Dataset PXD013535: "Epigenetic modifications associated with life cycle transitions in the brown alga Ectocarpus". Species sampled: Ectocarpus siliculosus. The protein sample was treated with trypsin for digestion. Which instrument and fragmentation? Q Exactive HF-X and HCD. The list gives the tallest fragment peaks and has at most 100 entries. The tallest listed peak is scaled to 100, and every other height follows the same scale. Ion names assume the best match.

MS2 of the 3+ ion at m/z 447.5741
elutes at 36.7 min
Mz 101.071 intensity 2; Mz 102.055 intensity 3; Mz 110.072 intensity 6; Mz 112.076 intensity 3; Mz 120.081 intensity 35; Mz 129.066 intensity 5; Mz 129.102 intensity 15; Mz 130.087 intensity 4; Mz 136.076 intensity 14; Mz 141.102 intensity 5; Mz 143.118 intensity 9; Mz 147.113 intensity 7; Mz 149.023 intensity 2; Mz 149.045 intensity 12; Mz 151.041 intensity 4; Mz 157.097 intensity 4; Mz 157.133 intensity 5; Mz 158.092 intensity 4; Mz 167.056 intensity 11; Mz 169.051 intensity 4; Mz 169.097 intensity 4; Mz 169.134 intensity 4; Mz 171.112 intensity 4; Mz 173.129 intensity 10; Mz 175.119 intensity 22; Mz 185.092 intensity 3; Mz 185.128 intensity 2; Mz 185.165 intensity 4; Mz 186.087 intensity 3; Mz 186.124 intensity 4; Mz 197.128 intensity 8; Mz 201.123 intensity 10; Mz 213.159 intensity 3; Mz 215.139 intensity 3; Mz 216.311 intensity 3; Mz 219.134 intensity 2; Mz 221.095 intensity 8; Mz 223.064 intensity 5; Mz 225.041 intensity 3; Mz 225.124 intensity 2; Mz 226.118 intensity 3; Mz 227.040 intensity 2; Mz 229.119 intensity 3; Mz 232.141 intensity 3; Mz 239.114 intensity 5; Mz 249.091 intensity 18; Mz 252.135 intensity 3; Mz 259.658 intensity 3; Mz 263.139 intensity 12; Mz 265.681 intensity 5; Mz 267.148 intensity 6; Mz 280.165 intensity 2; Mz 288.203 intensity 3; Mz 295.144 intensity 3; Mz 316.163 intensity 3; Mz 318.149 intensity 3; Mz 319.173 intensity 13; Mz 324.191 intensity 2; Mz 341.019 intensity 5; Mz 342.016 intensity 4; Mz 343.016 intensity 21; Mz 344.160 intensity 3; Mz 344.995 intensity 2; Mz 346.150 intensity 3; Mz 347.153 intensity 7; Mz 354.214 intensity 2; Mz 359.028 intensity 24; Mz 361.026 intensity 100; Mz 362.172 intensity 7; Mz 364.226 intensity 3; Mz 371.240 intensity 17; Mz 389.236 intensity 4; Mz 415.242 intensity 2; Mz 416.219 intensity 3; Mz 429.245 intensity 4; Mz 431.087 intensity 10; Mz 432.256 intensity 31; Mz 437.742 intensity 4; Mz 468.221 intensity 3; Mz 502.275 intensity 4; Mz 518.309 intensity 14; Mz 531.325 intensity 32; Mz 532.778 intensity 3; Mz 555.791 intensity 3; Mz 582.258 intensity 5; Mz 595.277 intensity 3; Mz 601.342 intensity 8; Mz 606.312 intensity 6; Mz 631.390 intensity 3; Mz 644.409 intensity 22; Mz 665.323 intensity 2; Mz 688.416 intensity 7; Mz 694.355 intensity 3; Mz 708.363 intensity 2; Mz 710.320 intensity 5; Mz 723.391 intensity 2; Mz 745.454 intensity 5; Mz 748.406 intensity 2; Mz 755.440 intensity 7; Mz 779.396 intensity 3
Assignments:
175.119	y1
371.240	y3
186.124	y3^2
518.309	y4
259.658	y4^2
631.390	y5
688.416	y6
239.114	b2
468.221	b4
582.258	b5
710.320	b7
158.092	y1-NH3
354.214	y3-NH3
318.149	b6-H2O^2
347.153	b7-NH3^2
101.071	imm. Q
110.072	imm. H
120.081	imm. F
Peptide: THTQNAGIFPVR
How sure: 99%
Modifications: none | Molecular formula: C59H93N19O17 | Monoisotopic mass: 1339.6997 Da | Precursor mass error: +0.6 ppm | Share of listed intensity explained: 19% | Protein: Transcription elongation factor SPT5 (Esi_0117_0017, D7FI29) | Neutral mass: 1339.700 Da | Residues whose order the peaks leave open: T1-H2, T3-Q4, P10-V11
Probable second peptide in the scan: M(ox)TLVLSGR (2+), giving y2 232.141, b2 249.091, y3 319.173, b3 362.172, y4 432.256, y5 531.325, y6 644.409, y7 745.454